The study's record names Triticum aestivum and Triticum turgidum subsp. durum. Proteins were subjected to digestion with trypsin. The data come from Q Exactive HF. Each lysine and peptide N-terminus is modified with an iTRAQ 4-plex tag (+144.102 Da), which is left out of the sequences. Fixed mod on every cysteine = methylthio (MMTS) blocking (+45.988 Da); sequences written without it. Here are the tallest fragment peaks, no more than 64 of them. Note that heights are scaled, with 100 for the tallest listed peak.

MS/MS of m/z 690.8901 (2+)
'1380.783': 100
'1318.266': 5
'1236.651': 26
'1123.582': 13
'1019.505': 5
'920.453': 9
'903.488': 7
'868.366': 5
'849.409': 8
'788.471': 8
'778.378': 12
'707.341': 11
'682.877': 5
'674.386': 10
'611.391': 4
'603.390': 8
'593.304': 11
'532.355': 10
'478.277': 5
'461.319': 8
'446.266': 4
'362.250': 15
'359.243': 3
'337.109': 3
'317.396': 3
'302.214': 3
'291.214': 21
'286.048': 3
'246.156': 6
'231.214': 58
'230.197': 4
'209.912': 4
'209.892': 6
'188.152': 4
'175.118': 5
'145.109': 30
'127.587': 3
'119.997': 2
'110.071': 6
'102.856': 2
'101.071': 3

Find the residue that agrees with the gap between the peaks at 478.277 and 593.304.
A difference of 115.027 is observed; it matches aspartate (D), residue mass 115.027.

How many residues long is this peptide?
It contains 11 residues.

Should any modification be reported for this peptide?
The answer is no.

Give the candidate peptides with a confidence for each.
IGYDNAAAVAK, probability 99%

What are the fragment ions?
291.214 -> y1+, 362.250 -> y2+, 461.319 -> y3+, 532.355 -> y4+, 603.390 -> y5+, 788.471 -> y7+, 903.488 -> y8+, 1123.582 -> y10+, 478.277 -> b3+, 593.304 -> b4+, 707.341 -> b5+, 778.378 -> b6+, 849.409 -> b7+, 920.453 -> b8+, 230.197 -> a1+, 145.109 -> intact tag

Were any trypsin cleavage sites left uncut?
The peptide contains none.

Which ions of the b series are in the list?
b3, b4, b5, b6, b7 and b8.